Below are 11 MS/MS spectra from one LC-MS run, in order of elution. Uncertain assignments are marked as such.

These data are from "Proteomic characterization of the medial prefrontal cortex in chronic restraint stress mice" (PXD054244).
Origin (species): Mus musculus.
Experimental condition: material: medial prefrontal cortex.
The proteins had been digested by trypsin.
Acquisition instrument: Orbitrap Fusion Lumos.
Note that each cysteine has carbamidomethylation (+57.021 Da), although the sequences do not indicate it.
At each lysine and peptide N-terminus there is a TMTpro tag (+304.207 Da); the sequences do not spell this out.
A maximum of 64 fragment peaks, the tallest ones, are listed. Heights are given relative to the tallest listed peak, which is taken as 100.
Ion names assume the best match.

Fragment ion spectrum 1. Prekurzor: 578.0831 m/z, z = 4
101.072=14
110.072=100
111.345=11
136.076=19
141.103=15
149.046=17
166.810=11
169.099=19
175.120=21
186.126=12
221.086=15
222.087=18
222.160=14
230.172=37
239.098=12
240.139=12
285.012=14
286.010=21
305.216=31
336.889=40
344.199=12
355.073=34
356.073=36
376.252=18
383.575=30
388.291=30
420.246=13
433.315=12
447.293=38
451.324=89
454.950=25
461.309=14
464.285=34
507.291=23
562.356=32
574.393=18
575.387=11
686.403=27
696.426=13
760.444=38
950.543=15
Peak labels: nothing assigned
ID: no confident match

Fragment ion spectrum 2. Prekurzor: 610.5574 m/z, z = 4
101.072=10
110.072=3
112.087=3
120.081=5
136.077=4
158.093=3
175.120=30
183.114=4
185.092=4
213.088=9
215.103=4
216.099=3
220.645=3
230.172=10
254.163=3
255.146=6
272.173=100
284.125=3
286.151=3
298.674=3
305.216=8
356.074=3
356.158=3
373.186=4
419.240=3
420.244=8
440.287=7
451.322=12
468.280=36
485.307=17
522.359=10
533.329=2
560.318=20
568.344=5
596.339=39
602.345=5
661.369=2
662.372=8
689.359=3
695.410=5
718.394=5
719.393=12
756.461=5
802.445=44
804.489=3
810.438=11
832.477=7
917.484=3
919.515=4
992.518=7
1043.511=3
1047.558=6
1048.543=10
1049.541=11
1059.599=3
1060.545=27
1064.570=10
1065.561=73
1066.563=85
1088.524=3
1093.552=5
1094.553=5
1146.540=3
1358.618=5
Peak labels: nothing assigned
ID: unassigned

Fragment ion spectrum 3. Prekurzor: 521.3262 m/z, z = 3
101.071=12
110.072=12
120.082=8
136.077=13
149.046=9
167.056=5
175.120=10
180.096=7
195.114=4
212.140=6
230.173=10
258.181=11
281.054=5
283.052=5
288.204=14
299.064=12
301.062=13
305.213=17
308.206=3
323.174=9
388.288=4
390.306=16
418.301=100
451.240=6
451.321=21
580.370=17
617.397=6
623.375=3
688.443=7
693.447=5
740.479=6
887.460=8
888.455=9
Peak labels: nothing assigned
ID: no reliable match

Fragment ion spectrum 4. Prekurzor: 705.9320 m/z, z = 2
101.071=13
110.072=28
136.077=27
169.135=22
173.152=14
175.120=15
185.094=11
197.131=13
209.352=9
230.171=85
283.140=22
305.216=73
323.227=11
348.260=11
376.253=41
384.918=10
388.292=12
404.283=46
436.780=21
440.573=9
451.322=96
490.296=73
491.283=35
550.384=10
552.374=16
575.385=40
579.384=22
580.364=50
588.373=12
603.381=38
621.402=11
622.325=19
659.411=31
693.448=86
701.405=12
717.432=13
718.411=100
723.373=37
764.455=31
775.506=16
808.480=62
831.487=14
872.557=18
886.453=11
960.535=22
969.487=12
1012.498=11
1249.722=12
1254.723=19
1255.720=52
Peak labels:
  451.32 y1
  580.36 y2
  693.45 y3
  808.48 y4
  376.25 b1
  603.38 b3
  718.41 b4
  831.49 b5
  960.54 b6
  348.26 a1
  575.39 a3
  101.07 immonium Q
  305.22 cleaved tag
ID: AQVDLEK - 75%
Looks chimeric with: GEMTYTQEPPVQK/3 at m/z 706.05, with b2 491.28, y2 579.38, b3 622.33, b4 723.37, y4 775.51, y5 872.56

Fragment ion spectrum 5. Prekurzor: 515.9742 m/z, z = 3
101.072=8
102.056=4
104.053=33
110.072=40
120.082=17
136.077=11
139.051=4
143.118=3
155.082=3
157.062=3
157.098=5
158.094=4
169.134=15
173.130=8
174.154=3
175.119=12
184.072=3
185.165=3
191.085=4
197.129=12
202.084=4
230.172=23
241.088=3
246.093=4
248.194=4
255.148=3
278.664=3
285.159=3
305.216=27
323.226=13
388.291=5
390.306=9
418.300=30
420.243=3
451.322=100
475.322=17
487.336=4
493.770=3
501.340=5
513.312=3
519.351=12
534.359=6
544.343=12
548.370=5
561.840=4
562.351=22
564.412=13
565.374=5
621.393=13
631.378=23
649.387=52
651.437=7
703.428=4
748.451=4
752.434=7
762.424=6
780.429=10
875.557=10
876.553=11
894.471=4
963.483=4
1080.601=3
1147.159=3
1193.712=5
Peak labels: nothing assigned
ID: no confident match

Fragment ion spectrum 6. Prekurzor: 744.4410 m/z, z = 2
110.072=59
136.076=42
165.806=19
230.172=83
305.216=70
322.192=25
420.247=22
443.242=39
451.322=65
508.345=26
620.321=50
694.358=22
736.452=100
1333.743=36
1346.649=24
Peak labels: nothing assigned
ID: unassigned

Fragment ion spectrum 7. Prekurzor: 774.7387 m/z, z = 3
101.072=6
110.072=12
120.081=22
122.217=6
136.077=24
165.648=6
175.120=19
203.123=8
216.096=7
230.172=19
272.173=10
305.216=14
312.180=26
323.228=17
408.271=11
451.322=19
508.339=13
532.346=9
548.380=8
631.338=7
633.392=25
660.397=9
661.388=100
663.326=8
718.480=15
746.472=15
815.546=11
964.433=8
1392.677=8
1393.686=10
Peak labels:
  451.32 y1
  508.34 y2
  718.48 y4
  815.55 y5
  408.27 y5++
  663.33 b3
  964.43 b6-H2O
  101.07 immonium Q
  120.08 immonium F
  136.08 immonium Y
  305.22 cleaved tag
ID: QDDMTSFYNTPPLGK - 90%
Calculated monoisotopic mass: 2321.1859 Da
Explained intensity: 32%
Bond coverage: 5 of 14
Protein's organism: Mus musculus

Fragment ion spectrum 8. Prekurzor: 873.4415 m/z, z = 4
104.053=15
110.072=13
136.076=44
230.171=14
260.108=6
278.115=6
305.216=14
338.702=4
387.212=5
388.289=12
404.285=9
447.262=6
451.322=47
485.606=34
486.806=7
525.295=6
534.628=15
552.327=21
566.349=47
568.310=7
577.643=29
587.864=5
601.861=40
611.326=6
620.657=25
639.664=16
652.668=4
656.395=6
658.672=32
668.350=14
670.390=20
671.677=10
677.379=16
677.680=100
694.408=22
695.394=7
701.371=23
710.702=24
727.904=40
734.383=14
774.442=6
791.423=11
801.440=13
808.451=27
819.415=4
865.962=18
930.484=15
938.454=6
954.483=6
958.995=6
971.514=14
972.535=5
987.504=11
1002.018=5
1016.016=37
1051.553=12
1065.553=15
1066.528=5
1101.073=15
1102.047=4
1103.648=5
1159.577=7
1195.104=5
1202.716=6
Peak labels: nothing assigned
ID: unknown

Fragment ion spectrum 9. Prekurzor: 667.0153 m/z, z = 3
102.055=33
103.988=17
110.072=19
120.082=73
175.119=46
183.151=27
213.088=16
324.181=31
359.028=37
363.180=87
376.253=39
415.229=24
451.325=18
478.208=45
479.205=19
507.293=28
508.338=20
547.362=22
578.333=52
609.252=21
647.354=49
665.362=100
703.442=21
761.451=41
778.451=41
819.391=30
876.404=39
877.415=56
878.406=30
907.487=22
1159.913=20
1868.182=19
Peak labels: nothing assigned
ID: no reliable match

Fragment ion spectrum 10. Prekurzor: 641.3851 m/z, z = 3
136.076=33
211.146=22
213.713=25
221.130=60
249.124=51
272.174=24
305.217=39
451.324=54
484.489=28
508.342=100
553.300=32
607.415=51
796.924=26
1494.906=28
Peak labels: nothing assigned
ID: unassigned

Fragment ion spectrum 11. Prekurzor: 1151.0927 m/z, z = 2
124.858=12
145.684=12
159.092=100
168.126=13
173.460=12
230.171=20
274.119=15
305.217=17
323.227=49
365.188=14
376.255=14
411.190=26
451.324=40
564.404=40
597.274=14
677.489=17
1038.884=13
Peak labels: nothing assigned
ID: none found